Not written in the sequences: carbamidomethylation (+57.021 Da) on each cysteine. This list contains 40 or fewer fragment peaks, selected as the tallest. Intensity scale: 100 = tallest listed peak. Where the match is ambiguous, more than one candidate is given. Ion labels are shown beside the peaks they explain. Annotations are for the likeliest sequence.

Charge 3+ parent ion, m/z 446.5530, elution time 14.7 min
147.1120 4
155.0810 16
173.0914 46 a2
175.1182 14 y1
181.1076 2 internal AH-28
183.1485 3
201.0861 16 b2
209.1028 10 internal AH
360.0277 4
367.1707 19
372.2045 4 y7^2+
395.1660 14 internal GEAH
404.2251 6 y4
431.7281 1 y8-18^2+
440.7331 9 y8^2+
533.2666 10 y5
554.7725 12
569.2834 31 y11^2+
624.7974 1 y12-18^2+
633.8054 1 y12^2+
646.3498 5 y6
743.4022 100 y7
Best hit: AEGEAHPIEATGR - 99%
PTMs: none
Theoretical neutral mass: 1336.6371 Da
Error: +0.0 ppm
Cleavages seen: 8 of 12
Neutral mass: 1336.637 Da

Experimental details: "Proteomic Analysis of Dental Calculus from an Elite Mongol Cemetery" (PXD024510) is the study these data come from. The sample: organism: Homo sapiens; material: dental calculus (archaeological); extract: SP3 protein extraction, trypsin digest. Protease used: trypsin. The spectra were recorded on Q Exactive.